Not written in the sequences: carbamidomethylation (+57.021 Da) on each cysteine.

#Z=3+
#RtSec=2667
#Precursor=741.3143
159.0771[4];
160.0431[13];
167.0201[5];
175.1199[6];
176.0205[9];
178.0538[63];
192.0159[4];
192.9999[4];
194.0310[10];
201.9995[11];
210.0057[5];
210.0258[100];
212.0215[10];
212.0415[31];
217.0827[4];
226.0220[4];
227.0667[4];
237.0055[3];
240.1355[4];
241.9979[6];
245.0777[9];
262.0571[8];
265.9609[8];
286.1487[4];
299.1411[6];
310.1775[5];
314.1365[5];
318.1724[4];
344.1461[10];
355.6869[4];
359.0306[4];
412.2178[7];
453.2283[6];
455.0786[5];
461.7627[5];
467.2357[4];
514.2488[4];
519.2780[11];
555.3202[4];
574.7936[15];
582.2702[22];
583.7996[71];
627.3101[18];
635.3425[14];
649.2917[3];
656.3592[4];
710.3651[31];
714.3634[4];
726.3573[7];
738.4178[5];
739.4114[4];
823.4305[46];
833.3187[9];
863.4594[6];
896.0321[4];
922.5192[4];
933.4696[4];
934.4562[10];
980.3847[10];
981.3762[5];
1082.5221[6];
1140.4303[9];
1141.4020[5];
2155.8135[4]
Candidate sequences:
- KTEEDDDFCMQPDTSLYK (confidence 0.90)
Modifications: only the fixed ones
Mass error: +0.9 ppm
Matched intensity: 16%
Bonds covered: 6 of 17
Protein's organism: Arabidopsis thaliana
Neutral mass: 2220.921 Da
Order not fixed by the main ion series: K1-D7, M10-Q11, D13-L16, Y17-K18
Peak assignments:
y2 310.1775
y7(2+) 412.2178
y8-18(2+) 467.2357
y6 726.3573
y7 823.4305
b7 833.3187
y8-18 933.4696
y8-17 934.4562
b8 980.3847
y9 1082.5221
b9 1140.4303

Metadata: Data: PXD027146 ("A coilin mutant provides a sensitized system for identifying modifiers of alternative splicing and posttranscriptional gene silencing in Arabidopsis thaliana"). Organism of origin: Arabidopsis thaliana. 2-week-old seedlings ground in liquid nitrogen, extracted in SPII+ buffer, anti-FLAG M2 or RFP-trap magnetic bead IP; digested peptides run on an Ultimate 3000 nanoLC with a 90 min gradient on a Q Exactive; Proteome Discoverer search against Araport11. The sample: strain: Col-0; material: seedlings; time: 2 weeks old. Proteolysis was carried out with trypsin. Acquisition details: instrument Q Exactive, fragmentation HCD.